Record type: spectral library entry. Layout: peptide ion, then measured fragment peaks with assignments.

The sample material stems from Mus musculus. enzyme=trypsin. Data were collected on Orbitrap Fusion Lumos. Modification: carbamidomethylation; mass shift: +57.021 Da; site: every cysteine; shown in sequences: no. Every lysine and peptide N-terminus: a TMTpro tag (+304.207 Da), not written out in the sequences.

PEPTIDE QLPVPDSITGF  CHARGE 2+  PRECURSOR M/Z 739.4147
110.071(83)
120.080(214) imm F
136.075(132)
159.076(86) internal TG
166.086(160) y1
169.133(38) internal PV-CO
173.128(48) internal SI-CO
175.119(53)
177.102(48)
181.580(28)
183.149(30)
185.092(55) internal PD-CO
197.128(32) internal PV
201.123(43) internal SI
213.087(252) internal PD
215.139(44) internal IT
223.107(95) y2
227.102(35)
230.170(147)
232.177(31)
272.124(42)
282.108(399) internal PDS-H2O
298.140(26)
300.119(415) internal PDS
305.214(169) whole tag
322.172(24)
322.208(71)
322.240(30)
323.225(50)
324.155(54) y3
367.197(117)
385.208(121)
388.287(51)
395.192(59)
404.281(31)
405.278(86) a1
413.202(39) internal PDSI
418.298(58)
433.272(583) b1
440.282(27)
451.319(219)
452.282(60)
496.239(37) internal PVPDS
505.330(24)
514.251(24) internal PDSIT
518.361(112) a2
523.319(24)
538.351(29)
545.351(37)
546.356(959) b2
548.373(27)
564.403(34)
610.351(41)
625.383(35)
626.347(30)
643.408(222) b3
711.400(38)
714.482(342) a4
741.477(29)
742.477(1000) b4
791.463(48)
954.555(64) b6
1023.575(111) b7-H2O
1041.586(93) b7
Posterior probability: 99%

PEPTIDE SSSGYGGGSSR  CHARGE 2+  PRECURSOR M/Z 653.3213
112.087(17) imm R-NH3
136.075(31) imm Y
158.092(35) y1-NH3
175.119(92) y1
230.170(33)
245.124(19) y2-NH3
262.150(16) y2
305.214(16) whole tag
326.182(13)
332.156(11) y3-NH3
383.203(14)
392.246(22) b1
400.230(13)
406.204(13) y4
463.225(14) y5
479.278(11) b2
503.220(25) y6-NH3
520.247(22) y6
528.288(21)
566.309(11) b3
623.331(39) b4
644.315(12) precursor-H2O++
683.311(11) y7
723.305(11) y8-NH3
740.332(20) y8
744.363(25)
758.400(16) a5
786.395(17) b5
827.362(24) y9
843.416(14) b6
914.394(36) y10
957.459(11) b8
1001.427(19)
1058.453(21)
1073.466(20)
1076.474(34)
1089.479(28)
1101.489(22)
1114.477(52)
1119.500(40)
1131.494(264)
1134.489(13)
1149.513(1000)
1176.508(56)
1305.637(172) precursor
Posterior probability: 99%